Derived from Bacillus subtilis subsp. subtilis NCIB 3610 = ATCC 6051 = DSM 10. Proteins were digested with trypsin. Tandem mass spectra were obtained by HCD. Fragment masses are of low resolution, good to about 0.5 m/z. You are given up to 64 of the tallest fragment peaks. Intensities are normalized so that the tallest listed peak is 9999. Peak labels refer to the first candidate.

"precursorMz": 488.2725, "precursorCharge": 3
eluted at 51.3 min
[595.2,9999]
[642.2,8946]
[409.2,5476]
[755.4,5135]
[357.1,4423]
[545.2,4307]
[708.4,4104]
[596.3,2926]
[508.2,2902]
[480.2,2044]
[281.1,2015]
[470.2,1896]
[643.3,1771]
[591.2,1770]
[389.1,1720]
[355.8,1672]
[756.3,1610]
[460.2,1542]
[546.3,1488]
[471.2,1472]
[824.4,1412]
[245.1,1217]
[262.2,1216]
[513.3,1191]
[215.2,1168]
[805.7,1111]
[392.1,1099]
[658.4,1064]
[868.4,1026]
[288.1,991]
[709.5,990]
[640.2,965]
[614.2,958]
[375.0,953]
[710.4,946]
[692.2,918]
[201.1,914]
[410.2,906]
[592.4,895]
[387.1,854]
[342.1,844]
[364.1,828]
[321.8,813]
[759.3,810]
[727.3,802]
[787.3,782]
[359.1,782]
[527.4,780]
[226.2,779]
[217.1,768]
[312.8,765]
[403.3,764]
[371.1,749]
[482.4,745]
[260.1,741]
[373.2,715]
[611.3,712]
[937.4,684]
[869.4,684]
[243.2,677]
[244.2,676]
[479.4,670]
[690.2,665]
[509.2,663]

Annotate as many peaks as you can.
y2-NH3 (245.1) | y2 (262.2) | b5²⁺ (321.8) | a3 (371.1) | y3 (409.2) | y3 13C (410.2) | parent-H2O³⁺ (482.4) | y4 (508.2) | y4 13C (509.2) | b4 (513.3) | y5 (595.2) | y5 13C (596.3) | b5 (642.2) | b5 13C (643.3) | y6 (708.4) | y6 13C (709.5) | b6 (755.4) | b6 13C (756.3) | b7 (868.4) | b7 13C (869.4) | b8-H2O (937.4)

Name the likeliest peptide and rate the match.
ERLNELLSVFSR (99%)

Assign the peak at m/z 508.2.
The signal at m/z 508.2 corresponds to y4, namely the last 4 residues (VFSR), charge 1+.

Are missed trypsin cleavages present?
1 missed, following R2.

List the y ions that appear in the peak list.
y2, y3, y4, y5 and y6.